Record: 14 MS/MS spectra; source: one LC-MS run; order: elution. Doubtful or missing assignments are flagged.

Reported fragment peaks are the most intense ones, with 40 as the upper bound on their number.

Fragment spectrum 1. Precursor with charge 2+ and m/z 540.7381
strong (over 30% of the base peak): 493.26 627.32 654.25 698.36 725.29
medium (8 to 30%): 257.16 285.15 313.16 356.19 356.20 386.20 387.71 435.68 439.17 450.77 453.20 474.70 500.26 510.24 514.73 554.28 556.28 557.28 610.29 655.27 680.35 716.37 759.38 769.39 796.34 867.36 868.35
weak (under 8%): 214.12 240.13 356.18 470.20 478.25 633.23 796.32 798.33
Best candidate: AAAAAAGSGT(+79.97)PR
Est. probability: 0.55
Close rivals: AAAAAAGS(+79.97)GTPR (0.35)
These differ only in where the modification sits.
Protein's organism: Homo sapiens
Peak annotations, taking the likeliest candidate:
mz,ion
214.12,b3
285.15,b4
356.19,b5
556.28,y6-98
610.29,b9-18
627.32,y7-98
654.25,y6
698.36,y8-98
725.29,y7
769.39,y9-98
796.34,y8
867.36,y9

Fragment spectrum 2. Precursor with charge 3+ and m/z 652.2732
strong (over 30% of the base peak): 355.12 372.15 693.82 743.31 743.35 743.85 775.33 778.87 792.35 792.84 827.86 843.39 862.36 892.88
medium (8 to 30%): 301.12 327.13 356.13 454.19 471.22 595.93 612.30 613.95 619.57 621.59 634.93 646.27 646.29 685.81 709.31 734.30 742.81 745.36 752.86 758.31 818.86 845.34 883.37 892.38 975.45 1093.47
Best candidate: GNEAVAS(+79.97)RDLSENNDQR
Est. probability: 0.99
Modifications: phosphorylation on S7 | Protein's organism: Homo sapiens | Order not shown by the fragments: G1-N2, A6-D9, N13-R17
Peak annotations:
mz,ion
301.12,b3
355.12,b4-17
372.15,b4
454.19,b5-17
471.22,b5
646.27,parent-18(3+)
646.29,y5
693.82,y12-98(2+)
734.30,y12-17(2+)
742.81,y12(2+)
743.35,y13-98(2+)
758.31,y6-17
775.33,y6
778.87,y14-98(2+)
792.35,y13(2+)
792.84,y13(2+) iso1
818.86,y14-18(2+)
827.86,y14(2+)
843.39,y15-98(2+)
845.34,y7-17
862.36,y7
883.37,y15-18(2+)
892.38,y15(2+)
892.88,y15(2+) iso1
975.45,y8
1093.47,b10

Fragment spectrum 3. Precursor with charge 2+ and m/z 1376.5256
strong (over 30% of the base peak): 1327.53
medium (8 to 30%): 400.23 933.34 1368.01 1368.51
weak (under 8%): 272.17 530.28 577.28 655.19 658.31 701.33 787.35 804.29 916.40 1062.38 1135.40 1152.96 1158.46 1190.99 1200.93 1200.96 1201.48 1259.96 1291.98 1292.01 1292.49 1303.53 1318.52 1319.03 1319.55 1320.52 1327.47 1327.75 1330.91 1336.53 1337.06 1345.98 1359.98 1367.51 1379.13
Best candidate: VHDRS(+79.97)EEEEEEEEEEEEEQPR
Est. probability: 0.99
Modifications: phosphorylation on S5 | Protein's organism: Homo sapiens | Order not shown by the fragments: V1-D3, R4-E6, P20-R21
Peak annotations:
mz,ion
272.17,y2
400.23,y3
577.28,b5-98
658.31,y5
787.35,y6
804.29,b6
916.40,y7
933.34,b7
1062.38,b8
1200.96,y18(2+)
1303.53,y10
1327.53,parent-98(2+)
1367.51,parent-18(2+)
1368.01,parent-17(2+)
1368.51,parent-17(2+) iso1

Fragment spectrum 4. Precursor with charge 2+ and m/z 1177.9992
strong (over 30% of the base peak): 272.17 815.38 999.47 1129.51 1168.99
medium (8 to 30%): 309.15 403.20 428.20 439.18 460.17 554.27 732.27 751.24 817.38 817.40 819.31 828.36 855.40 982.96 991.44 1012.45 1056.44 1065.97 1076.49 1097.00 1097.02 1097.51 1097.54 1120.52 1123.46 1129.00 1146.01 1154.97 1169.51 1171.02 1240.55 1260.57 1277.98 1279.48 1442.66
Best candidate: M(+15.99)PTQSEEEKLS(+79.97)PSPTTEDPR
Est. probability: 0.60
Peak annotations:
mz,ion
272.17,y2
815.38,y7
819.31,b7
999.47,y9
1129.00,parent-98(2+)
1146.01,parent-64(2+)
1168.99,parent-18(2+)
1169.51,parent-17(2+)
1442.66,b13-98

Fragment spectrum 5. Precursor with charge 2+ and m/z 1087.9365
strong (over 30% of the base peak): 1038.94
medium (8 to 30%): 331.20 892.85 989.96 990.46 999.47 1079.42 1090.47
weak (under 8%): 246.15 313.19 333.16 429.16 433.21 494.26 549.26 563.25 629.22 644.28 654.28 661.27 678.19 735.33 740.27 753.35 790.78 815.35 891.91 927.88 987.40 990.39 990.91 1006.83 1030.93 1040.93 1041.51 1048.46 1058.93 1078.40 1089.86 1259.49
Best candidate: IYDGGART(+79.97)EDEVQS(+79.97)YPSK
Est. probability: 0.35
Close rivals: IY(+79.97)DGGARTEDEVQS(+79.97)YPSK (0.10)
These differ only in where the modification sits.
Peak annotations, taking the likeliest candidate:
mz,ion
313.19,y3-18
331.20,y3
494.26,y4
661.27,y5
1038.94,parent-98(2+)
1079.42,parent-17(2+)

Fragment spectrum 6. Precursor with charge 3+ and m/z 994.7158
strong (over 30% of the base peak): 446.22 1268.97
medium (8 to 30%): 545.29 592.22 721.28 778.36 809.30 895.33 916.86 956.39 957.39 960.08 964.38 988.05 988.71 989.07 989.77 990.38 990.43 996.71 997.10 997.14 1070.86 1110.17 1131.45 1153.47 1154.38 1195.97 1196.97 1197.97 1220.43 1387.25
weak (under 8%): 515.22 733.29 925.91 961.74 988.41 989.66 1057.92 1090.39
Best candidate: DTM(+15.99)DLESSSS(+79.97)EEEKEDDDDALVPDSK
Est. probability: 0.25
Close rivals: DTM(+15.99)DLESSS(+79.97)SEEEKEDDDDALVPDSK (0.20); DTM(+15.99)DLESS(+79.97)SSEEEKEDDDDALVPDSK (0.05); DTM(+15.99)DLES(+79.97)SSSEEEKEDDDDALVPDSK (0.05)
These differ only in where the modification sits.
Peak annotations, taking the likeliest candidate:
mz,ion
446.22,y4
545.29,y5
592.22,b5
721.28,b6
895.33,b8
988.71,parent-18(3+)
1131.45,y20(2+)
1154.38,b20-17(2+)
1195.97,y21(2+)
1268.97,b22(2+)

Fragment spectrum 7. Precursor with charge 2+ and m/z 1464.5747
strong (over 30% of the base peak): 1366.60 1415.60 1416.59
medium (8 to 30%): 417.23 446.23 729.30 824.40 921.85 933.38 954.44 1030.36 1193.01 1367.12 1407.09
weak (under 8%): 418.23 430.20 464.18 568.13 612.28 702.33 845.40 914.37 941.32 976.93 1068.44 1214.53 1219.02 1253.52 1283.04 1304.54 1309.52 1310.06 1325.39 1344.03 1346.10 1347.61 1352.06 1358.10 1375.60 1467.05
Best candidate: IGHHS(+79.97)TSDDSSAYRS(+79.97)VDEVNYWDK
Est. probability: 0.10
Close rivals: IGHHSTS(+79.97)DDSSAYRS(+79.97)VDEVNYWDK (0.10); IGHHS(+79.97)TSDDSS(+79.97)AYRSVDEVNYWDK (0.05); IGHHSTS(+79.97)DDSS(+79.97)AYRSVDEVNYWDK (0.05)
These differ only in where the modification sits.
Peak annotations, taking the likeliest candidate:
mz,ion
702.33,b7-98
824.40,y6
921.85,b16-18(2+)
1030.36,b9
1415.60,parent-98(2+)

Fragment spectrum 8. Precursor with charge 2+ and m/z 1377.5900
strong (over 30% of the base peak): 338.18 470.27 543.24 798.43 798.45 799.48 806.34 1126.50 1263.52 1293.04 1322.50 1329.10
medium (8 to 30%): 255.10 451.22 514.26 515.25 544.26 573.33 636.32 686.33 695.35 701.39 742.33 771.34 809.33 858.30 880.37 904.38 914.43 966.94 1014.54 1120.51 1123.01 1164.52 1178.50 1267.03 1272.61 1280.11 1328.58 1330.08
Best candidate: GGGSAAAAAAAAASGGGVS(+79.97)PDNSIEHSDYR
Est. probability: 0.35
Close rivals: GGGS(+79.97)AAAAAAAAASGGGVSPDNSIEHSDYR (0.15)
These differ only in where the modification sits.
Peak annotations, taking the likeliest candidate:
mz,ion
338.18,y2
543.24,b8
806.34,y6
1120.51,y9
1328.58,parent-98(2+)

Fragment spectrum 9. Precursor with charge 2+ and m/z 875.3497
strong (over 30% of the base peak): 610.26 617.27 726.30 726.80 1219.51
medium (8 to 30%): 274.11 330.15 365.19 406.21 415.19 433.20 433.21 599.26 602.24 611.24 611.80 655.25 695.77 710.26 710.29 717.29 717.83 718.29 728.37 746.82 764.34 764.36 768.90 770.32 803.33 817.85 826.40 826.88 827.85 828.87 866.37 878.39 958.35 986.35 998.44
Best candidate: ISS(+79.97)YPEDNFPDEEK
Est. probability: 0.65
Close rivals: IS(+79.97)SYPEDNFPDEEK (0.25)
These differ only in where the modification sits.
Protein's organism: Homo sapiens
Peak annotations, taking the likeliest candidate:
mz,ion
433.21,b4-98
599.26,y5-18
610.26,y10(2+)
617.27,y5
726.30,y12-98(2+)
726.80,y12-98(2+) iso1
764.34,y6
878.39,y7
958.35,a8
986.35,b8
1219.51,y10

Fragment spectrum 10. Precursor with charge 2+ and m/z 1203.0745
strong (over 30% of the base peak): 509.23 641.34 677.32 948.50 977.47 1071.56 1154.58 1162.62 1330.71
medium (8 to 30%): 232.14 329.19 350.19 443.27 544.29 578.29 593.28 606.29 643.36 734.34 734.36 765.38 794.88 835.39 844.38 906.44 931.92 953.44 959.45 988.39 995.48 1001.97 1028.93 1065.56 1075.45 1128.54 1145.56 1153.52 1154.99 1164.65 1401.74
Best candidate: GDGVT(+79.97)PPAGTAAPAPPPLSQDVPGR
Est. probability: 0.99
Modifications: phosphorylation on T5 | Protein's organism: Homo sapiens | Order not shown by the fragments: G1-T5, P6-A11, P13-A14, P16-V22, G24-R25
Peak annotations:
mz,ion
232.14,y2
329.19,y3
509.23,b6-98
606.29,b7-98
677.32,b8-98
734.34,b9-98
835.39,b10-98
906.44,b11-98
948.50,y20(2+)
977.47,b12-98
1065.56,y10
1075.45,b12
1145.56,b14-98
1162.62,y11
1330.71,y13
1401.74,y14

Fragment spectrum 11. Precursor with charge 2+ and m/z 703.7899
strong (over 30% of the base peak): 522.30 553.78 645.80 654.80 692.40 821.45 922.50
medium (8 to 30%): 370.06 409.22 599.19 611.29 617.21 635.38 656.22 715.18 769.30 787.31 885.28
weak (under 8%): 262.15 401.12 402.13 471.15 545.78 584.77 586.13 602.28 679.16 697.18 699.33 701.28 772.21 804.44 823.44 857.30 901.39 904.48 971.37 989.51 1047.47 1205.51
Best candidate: SDS(+79.97)DTEGLLFSR
Est. probability: 0.95
Close rivals: S(+79.97)DSDTEGLLFSR (0.05)
These differ only in where the modification sits.
Modifications: phosphorylation on S3 | Protein's organism: Homo sapiens | Order not shown by the fragments: S1-S3, S11-R12
Peak annotations, taking the likeliest candidate:
mz,ion
262.15,y2
370.06,b3
409.22,y3
522.30,y4
553.78,y10-98(2+)
586.13,b5
611.29,y11-98(2+)
617.21,b6-98
635.38,y5
654.80,parent-98(2+)
692.40,y6
697.18,b6-18
715.18,b6
772.21,b7
787.31,b8-98
821.45,y7
885.28,b8
904.48,y8-18
922.50,y8
1047.47,b10-98

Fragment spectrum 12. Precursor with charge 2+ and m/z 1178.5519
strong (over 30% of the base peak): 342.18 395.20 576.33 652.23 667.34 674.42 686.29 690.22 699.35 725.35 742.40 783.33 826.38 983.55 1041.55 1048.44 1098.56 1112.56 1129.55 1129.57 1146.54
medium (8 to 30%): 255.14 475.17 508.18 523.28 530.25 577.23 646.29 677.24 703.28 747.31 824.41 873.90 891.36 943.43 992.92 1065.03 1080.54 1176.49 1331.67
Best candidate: GSKS(+79.97)PDLLM(+15.99)YQGPPDTAEIIK
Est. probability: 0.85
Close rivals: GS(+79.97)KSPDLLM(+15.99)YQGPPDTAEIIK (0.05)
These differ only in where the modification sits.
Modifications: phosphorylation on S4 and oxidation on M9 | Protein's organism: Homo sapiens | Order not shown by the fragments: G1-D6, L7-M9, Y10-G12, P13-D15, T16-K21
Peak annotations, taking the likeliest candidate:
mz,ion
255.14,b3-18
342.18,b4-98
652.23,b6
667.34,b7-98
674.42,y6
747.31,b7-18
943.43,b18-98(2+)
983.55,y9
1129.57,parent-98(2+)
1331.67,y12

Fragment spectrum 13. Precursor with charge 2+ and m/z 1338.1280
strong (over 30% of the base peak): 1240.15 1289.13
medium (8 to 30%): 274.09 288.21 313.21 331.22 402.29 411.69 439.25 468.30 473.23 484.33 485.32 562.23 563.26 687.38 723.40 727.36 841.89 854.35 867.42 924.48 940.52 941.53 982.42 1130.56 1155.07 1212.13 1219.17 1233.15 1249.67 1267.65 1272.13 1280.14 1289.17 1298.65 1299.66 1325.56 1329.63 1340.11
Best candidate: RRGS(+79.97)SGSVDETLFALPAAS(+79.97)EPVIR
Est. probability: 0.30
Close rivals: RRGSS(+79.97)GSVDETLFALPAAS(+79.97)EPVIR (0.20); RRGSSGS(+79.97)VDETLFALPAAS(+79.97)EPVIR (0.20); RRGS(+79.97)SGSVDET(+79.97)LFALPAASEPVIR (0.05)
These differ only in where the modification sits.
Peak annotations, taking the likeliest candidate:
mz,ion
288.21,y2
313.21,b2
439.25,b4-98
484.33,y4
723.40,y13-18(2+)
982.42,b9
1289.13,parent-98(2+)
1329.63,parent-17(2+)

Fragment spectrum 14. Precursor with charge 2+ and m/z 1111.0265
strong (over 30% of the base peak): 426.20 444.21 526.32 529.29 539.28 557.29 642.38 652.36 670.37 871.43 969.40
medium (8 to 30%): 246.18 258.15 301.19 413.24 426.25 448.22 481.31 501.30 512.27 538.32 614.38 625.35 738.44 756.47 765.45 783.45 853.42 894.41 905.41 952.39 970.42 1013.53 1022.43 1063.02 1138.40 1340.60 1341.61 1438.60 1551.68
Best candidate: SGLGELILPENEPGSS(+79.97)IM(+15.99)PGK
Est. probability: 0.50
Close rivals: SGLGELILPENEPGS(+79.97)SIM(+15.99)PGK (0.40)
These differ only in where the modification sits.
Protein's organism: Homo sapiens
Peak annotations, taking the likeliest candidate:
mz,ion
258.15,b3
301.19,y3
426.20,b5-18
444.21,b5
448.22,y4
529.29,a6
539.28,b6-18
557.29,b6
642.38,a7
652.36,b7-18
670.37,b7
765.45,b8-18
783.45,b8
871.43,y9-98
905.41,y9-64
952.39,y9-17
969.40,y9
1340.60,y13-98
1341.61,y13-98 iso1
1438.60,y13
1551.68,y14

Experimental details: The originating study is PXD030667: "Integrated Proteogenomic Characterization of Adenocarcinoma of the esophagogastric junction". Material from Homo sapiens was analysed. Protein digestion was performed with trypsin. What were the spectra measured on? autoflex.